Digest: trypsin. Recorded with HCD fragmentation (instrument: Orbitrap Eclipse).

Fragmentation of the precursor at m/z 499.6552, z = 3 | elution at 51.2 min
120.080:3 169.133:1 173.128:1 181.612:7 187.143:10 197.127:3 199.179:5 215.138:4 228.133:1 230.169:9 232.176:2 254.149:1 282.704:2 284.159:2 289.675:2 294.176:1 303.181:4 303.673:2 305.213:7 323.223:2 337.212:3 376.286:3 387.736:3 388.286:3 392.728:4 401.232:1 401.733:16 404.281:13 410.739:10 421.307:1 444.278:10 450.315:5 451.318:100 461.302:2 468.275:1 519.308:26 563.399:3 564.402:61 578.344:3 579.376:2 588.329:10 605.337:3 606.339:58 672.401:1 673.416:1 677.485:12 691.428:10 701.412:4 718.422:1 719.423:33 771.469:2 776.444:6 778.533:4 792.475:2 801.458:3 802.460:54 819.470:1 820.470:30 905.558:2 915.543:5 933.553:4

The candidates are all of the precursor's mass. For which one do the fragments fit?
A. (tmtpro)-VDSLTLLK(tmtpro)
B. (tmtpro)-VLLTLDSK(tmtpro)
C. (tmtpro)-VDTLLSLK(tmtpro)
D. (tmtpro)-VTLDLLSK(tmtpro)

Pick A, (tmtpro)-VDSLTLLK(tmtpro).

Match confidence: 0.99
Marked peaks: 451.32 y1; 564.40 y2; 282.70 y2++; 677.49 y3; 778.53 y4; 404.28 b1; 519.31 b2; 606.34 b3; 719.42 b4; 820.47 b5; 933.55 b6; 588.33 b3-H2O; 701.41 b4-H2O; 802.46 b5-H2O; 915.54 b6-H2O; 376.29 a1; 578.34 a3; 691.43 a4; 792.48 a5; 905.56 a6; 187.14 int LT-CO; 197.13 int LT-H2O; 215.14 int LT; 305.21 intact tag